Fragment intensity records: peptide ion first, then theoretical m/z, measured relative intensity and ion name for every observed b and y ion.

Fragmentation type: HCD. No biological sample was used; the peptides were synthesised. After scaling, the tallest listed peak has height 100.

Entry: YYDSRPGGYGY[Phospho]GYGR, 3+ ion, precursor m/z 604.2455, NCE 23
327.134	9 b2+
376.642	2 y6++
442.161	2 b3+
452.225	2 y4+
563.721	5 y10++
641.772	1 y11++
685.294	20 b5+
742.801	100 y13++
752.276	2 y6+
824.333	33 y14++

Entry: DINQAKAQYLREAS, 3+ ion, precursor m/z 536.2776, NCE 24
106.050	3 y1+
229.118	15 b2+
343.161	3 b3+
369.693	2 y6++
435.227	2 b8++
462.231	3 y4+
471.220	1 b4+
516.759	1 b9++
533.288	6 y9++
542.257	1 b5+
568.807	19 y10++
575.315	5 y5+
632.836	13 y11++
689.857	100 y12++
715.873	1 b12++
738.378	7 y6+
741.389	1 b7+
751.392	8 b13++
866.437	1 y7+
937.474	2 y8+

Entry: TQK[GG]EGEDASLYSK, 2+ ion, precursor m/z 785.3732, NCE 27
147.113	8 y1+
230.114	41 b2+
234.145	33 y2+
397.208	29 y3+
472.251	47 b3+
510.292	9 y4+
530.731	1 b9++
597.324	15 y5+
601.294	22 b4+
658.315	2 b5+
668.361	18 y6+
670.820	100 y11++
712.320	1 b12++
734.849	12 y12++
783.388	21 y7+
787.358	6 b6+
902.385	6 b7+
912.431	10 y8+
969.452	85 y9+
973.422	4 b8+
1060.454	5 b9+
1098.495	81 y10+
1173.538	11 b10+
1336.602	10 b11+
1340.633	66 y11+
1423.634	2 b12+

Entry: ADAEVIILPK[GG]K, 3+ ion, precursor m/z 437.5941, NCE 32
147.113	10 y1+
187.071	11 b2+
243.655	6 y3++
258.108	7 b3+
300.197	3 y4++
387.151	15 b4+
389.251	17 y2+
486.219	22 b5+
486.303	100 y3+
599.388	19 y4+
712.472	9 y5+
825.556	3 y6+

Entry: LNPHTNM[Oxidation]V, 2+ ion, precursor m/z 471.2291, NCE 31
118.086	11 y1+
228.134	69 b2+
265.122	14 y2+
339.172	9 b6++
379.165	6 y3+
462.246	3 b4+
480.212	10 y4+
617.271	31 y5+
677.337	19 b6+
714.324	100 y6+
824.372	13 b7+
828.367	7 y7+

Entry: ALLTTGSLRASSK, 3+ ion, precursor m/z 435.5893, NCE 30
147.113	9 y1+
185.128	47 b2+
234.145	6 y2+
298.213	3 b3+
321.177	2 y3+
374.719	2 y7++
392.214	1 y4+
403.230	14 y8++
453.754	63 y9++
504.278	100 y10++
548.315	3 y5+
560.820	67 y11++
617.362	3 y12++
644.361	63 b7+
661.399	6 y6+
748.431	8 y7+
757.445	7 b8+
805.453	45 y8+
906.500	47 y9+
1007.548	12 y10+